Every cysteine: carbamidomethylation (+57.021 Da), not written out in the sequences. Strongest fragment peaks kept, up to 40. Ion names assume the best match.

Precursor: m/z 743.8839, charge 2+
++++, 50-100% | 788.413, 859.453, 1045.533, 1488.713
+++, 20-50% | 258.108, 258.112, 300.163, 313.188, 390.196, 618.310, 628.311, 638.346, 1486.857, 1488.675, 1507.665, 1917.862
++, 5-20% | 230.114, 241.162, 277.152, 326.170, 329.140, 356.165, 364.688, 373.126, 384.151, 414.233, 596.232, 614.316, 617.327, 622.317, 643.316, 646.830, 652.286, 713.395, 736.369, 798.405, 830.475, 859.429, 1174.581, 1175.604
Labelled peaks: 390.20 [y3+]; 618.31 [y5+]; 788.41 [y7+]; 859.45 [y8+]; 1045.53 [y9+]; 1174.58 [y10+]; 313.19 [b3+]; 628.31 [b5+]
Hits:
- LAQEWAGLEVNEK (confidence 0.99)
Cleavages seen: 6 of 12
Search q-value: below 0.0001
Precursor neutral mass: 1485.753 Da

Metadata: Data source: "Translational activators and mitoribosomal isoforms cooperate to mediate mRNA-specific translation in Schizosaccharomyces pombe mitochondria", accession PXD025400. The specimen is from Schizosaccharomyces pombe 927. Sample details: material: mitochondria; extract: anti-cMyc immunoprecipitate. Digested with trypsin. Mass spectrometer: timsTOF Pro.